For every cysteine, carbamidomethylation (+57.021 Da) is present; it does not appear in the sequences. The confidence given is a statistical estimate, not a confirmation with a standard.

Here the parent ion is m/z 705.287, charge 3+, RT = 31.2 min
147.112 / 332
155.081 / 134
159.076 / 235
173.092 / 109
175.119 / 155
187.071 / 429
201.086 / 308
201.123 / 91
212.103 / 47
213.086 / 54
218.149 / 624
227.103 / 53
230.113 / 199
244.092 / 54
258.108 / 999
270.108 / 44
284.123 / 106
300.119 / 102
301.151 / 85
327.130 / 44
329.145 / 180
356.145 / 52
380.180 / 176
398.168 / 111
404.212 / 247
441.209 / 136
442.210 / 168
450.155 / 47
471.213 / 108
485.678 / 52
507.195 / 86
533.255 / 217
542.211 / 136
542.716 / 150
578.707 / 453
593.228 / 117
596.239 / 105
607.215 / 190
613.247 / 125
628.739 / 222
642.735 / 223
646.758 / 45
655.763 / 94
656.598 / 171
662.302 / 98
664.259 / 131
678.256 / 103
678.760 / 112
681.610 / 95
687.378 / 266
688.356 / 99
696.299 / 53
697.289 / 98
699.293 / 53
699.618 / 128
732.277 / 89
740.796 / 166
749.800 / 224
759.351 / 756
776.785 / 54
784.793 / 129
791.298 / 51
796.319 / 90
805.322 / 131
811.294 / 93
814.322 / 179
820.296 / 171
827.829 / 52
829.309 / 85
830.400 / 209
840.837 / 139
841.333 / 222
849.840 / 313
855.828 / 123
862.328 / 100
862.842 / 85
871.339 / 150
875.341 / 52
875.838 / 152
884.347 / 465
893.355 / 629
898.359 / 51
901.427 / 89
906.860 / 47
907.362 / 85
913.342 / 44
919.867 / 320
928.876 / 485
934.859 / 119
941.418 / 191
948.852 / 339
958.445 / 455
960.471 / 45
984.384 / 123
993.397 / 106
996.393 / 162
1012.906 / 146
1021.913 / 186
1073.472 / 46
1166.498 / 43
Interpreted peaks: no ion series assigned
Sequences that fit: unassigned

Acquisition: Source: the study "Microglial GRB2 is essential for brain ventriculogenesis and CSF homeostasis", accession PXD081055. The biological material was derived from Mus musculus. Enzyme used for proteolysis: trypsin. Spectra were acquired by HCD fragmentation; the instrument was Q Exactive Plus.